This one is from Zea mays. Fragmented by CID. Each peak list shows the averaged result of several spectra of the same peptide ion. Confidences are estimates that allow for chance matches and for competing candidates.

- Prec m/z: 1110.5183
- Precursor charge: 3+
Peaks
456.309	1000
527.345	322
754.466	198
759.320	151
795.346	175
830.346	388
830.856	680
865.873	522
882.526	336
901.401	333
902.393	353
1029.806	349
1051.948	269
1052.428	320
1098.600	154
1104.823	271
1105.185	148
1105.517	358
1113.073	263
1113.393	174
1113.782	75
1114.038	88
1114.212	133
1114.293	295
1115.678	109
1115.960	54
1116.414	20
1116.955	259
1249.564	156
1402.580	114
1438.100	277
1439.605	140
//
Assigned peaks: [(456.31, "y4+"), (527.35, "y5+"), (754.47, "y7+"), (759.32, "b13++"), (830.35, "b15++"), (830.86, "b15++ isotope"), (865.87, "b16++"), (882.53, "y9+"), (901.40, "b17++"), (1029.81, "y30+++"), (1051.95, "b20++"), (1098.60, "y11+"), (1104.82, "precursor-NH3+++")]
Ranking:
* (+42.01)-AEPAEHRPAEEEEAAAAGEDEDTGAQVAPIVK 0.90
Monoisotopic mass: 3328.5331 Da; Share of listed intensity explained: 59%; Cleavages seen: 11 of 31; Residues the ladder does not order: A1-E2, P3-E13, G18-D20, D22-T23, G24-A25, Q26-V27, P29-K32